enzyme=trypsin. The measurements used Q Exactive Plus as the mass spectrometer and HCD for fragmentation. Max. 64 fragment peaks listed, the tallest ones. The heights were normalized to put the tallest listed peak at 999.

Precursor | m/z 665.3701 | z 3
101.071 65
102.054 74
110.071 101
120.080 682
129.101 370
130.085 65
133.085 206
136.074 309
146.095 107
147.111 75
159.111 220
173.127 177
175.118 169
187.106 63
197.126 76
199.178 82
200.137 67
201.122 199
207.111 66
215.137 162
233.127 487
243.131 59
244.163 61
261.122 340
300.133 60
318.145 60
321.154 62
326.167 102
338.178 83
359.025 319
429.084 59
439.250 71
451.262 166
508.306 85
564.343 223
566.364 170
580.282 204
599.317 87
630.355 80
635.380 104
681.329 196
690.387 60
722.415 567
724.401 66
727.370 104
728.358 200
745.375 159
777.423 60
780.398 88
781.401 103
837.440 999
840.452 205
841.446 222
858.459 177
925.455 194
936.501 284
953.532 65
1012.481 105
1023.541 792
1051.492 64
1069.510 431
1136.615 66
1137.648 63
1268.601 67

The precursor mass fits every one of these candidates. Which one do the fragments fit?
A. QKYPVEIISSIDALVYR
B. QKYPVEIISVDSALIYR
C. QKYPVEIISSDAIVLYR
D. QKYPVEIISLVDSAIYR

B fits best. Matched b and y ions per candidate: 7 for A, 12 for B, 8 for C and 8 for D.

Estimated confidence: 0.99
Matched peaks: y7 = 837.44, y9 = 1023.54, b2-H2O²⁺ = 120.08, y6 = 722.42, internal YP-CO = 233.13, internal YP = 261.12, immonium Y = 136.07, y8 = 936.50, y4 = 564.34, b7-NH3 = 841.45, internal SV-CO = 159.11, b7-H2O = 840.45, b6-NH3 = 728.36, internal IS = 201.12, b7 = 858.46, internal IS-CO = 173.13, y1 = 175.12, y3 = 451.26, internal EI-CO = 215.14, b6 = 745.38, b6-H2O = 727.37, y5 = 635.38, internal PVE = 326.17, b5-NH3 = 599.32, y2 = 338.18, internal PV = 197.13, immonium E = 102.05, internal PVEI = 439.25, y10 = 1136.62, a1 = 101.07, b8-H2O = 953.53, internal SV = 187.11, y2-NH3 = 321.15, internal EI = 243.13